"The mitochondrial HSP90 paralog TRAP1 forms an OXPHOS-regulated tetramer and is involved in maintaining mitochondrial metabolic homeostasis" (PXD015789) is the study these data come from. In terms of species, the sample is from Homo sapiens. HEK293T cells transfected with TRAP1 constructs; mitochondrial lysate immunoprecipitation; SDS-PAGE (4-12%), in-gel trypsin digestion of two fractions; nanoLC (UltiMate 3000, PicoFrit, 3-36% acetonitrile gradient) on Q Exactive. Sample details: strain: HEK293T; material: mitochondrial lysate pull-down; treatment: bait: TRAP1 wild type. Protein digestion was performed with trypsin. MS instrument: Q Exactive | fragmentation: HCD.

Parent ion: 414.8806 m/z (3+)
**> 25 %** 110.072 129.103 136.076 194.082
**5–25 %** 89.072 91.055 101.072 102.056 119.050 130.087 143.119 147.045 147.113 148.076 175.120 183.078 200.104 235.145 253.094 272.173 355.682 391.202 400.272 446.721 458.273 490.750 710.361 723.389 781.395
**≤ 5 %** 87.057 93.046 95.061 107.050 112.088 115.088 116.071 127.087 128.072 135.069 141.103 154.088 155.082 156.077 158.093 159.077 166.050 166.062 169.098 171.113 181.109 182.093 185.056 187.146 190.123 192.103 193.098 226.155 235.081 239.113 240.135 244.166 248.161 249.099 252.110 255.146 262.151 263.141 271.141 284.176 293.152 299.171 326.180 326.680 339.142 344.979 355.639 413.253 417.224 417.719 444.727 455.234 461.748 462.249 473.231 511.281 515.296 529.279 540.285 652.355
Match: VAYQAYERSR
Reliability: very strong, 99%
Close rivals: none found
PTMs: none; Bond coverage: 6 of 9; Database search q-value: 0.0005; Protein: Transmembrane and coiled-coil domain protein 3 (TMCC3, Q9ULS5); Species: Homo sapiens; Measured neutral mass: 1241.620 Da
Fragment assignments: y1 = 175.12, y2 = 262.15, y5 = 710.36, y5^2 = 355.68, y6 = 781.40, y6^2 = 391.20, y7^2 = 455.23, b2 = 171.11, y1-17 = 158.09, y4-18 = 529.28, y7-17^2 = 446.72, a2 = 143.12, imm Q = 101.07, imm E = 102.06, imm R-17 = 112.09, imm Y = 136.08